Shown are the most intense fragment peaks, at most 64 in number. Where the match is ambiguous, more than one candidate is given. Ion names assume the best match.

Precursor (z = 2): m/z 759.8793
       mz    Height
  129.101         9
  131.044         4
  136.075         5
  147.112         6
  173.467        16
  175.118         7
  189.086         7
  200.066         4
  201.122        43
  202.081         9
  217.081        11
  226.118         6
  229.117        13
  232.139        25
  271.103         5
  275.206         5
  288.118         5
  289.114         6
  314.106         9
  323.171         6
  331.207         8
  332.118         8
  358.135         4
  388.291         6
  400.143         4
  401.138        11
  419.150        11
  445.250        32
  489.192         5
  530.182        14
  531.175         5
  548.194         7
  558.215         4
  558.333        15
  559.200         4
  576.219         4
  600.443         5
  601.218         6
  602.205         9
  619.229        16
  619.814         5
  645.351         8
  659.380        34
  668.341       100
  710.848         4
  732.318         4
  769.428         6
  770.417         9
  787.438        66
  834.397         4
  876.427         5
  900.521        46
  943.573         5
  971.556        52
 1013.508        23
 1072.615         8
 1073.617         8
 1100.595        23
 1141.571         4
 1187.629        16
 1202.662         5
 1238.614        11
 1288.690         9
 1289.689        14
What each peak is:
y1 +R 175.118
y2 +G 232.139
y3 +V 331.207
y4 +N 445.250
y5 +I 558.333
y6 +T 659.380
y7 +Q 787.438
y8 +I 900.521
y9 +A 971.556
y10 +E 1100.595
y11 +S 1187.629
b1 +(+43.01)-S 131.044
b3 +SN 332.118
b4 +S 419.150
b5 +E 548.194
b6 +A 619.229
b7 +I 732.318
y7-H2O 769.428
y7-NH3 770.417
b2-H2O 200.066
b3-H2O 314.106
b4-H2O 401.138
b5-H2O 530.182
b6-H2O 601.218
b6-NH3 602.205
internal SE-CO 189.086
internal SN 202.081
internal SE 217.081
internal SNS-H2O 271.103
internal SEA 288.118
internal SNS 289.114
Candidate: (+43.01)-SSNSEAIQTINVGR - 0.85
Modifications: carbamylation on the N-terminus; Backbone bonds with an ion: 12 of 13; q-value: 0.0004; Precursor neutral mass: 1517.744 Da; Residues whose order the peaks leave open: S2-N3

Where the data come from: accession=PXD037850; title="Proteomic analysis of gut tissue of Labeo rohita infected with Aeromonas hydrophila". Origin (species): Labeo rohita. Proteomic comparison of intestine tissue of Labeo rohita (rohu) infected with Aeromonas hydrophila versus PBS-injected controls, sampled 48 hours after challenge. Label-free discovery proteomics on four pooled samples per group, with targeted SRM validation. Recorded for this sample: material: intestine tissue; treatment: vehicle (PBS injection); time: 48 hours post infection. Cleavage enzyme: trypsin. Instrument used: Orbitrap Fusion. Fragmentation used: HCD.